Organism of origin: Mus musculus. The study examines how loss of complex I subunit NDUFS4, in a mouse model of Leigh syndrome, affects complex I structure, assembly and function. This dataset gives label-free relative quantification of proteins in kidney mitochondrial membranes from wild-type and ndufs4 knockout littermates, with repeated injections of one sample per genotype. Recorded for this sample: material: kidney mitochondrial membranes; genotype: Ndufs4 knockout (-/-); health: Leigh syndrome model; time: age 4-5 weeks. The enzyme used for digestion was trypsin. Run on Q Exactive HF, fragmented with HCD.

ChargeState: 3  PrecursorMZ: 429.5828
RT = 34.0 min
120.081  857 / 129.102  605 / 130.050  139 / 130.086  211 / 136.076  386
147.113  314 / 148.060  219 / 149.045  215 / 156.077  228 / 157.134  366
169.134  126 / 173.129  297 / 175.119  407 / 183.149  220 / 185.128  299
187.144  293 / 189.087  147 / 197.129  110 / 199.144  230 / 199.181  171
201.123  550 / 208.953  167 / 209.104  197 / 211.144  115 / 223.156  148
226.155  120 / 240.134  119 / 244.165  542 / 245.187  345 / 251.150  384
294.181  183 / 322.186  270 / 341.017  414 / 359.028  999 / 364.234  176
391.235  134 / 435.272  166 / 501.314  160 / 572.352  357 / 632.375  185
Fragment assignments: imm(F) 120.081 | y1-H2O 129.102 | y1-NH3 130.086 | y1 147.113 | a2 189.087 | y2-H2O 226.155 | y2 244.165 | y3 391.235
Possible identities:
#1 SEKEVPLIFPK, probability 60%